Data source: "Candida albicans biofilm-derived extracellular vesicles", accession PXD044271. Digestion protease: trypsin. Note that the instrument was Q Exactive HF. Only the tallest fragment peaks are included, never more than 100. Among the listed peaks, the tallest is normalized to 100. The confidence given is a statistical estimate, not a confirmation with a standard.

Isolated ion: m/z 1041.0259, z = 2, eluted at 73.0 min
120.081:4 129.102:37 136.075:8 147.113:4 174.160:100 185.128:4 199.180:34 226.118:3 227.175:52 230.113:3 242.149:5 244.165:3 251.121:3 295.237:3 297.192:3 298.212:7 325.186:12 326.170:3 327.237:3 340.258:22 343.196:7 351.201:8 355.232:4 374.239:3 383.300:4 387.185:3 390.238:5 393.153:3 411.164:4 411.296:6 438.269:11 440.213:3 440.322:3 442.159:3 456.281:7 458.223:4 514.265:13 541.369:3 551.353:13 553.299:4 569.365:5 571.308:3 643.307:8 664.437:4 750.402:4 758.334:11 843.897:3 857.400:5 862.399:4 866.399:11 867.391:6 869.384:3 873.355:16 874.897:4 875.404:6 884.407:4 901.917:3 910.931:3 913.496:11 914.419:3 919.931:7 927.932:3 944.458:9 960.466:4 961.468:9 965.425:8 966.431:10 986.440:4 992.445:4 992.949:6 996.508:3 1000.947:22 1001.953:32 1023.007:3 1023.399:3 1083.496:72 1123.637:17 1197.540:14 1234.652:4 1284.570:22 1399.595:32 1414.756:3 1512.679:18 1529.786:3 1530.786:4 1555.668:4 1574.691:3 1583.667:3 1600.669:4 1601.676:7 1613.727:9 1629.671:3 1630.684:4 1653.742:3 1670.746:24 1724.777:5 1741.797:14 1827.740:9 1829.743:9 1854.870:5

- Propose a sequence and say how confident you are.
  {"IILAGTLDSNPIDDEYGFK": "very strong, 99%"}

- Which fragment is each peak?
  147.113 = y1; 351.201 = y3; 514.265 = y4; 643.307 = y5; 758.334 = y6; 873.355 = y7; 986.440 = y8; 1083.496 = y9; 1197.540 = y10; 1284.570 = y11; 1399.595 = y12; 1512.679 = y13; 1613.727 = y14; 1670.746 = y15; 1741.797 = y16; 1854.870 = y17; 927.932 = y17²⁺; 227.175 = b2; 340.258 = b3; 411.296 = b4; 569.365 = b6; 129.102 = y1-H2O; 862.399 = y16-H2O²⁺; 551.353 = b6-H2O; 664.437 = b7-H2O; 199.180 = a2; 383.300 = a4; 541.369 = a6; 185.128 = int(LA); 230.113 = int(AGT); 242.149 = int(LAG); 298.212 = int(ILA); 325.186 = int(NPI); 326.170 = int(PID); 343.196 = int(LAGT); 355.232 = int(ILAG); 387.185 = int(GTLD); 440.213 = int(NPID); 120.081 = imm. F; 136.075 = imm. Y

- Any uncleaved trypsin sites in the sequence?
  No missed cleavages.

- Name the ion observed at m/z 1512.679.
  Identity of m/z 1512.679: y13 - the last 13 residues (LDSNPIDDEYGFK), charge 1+.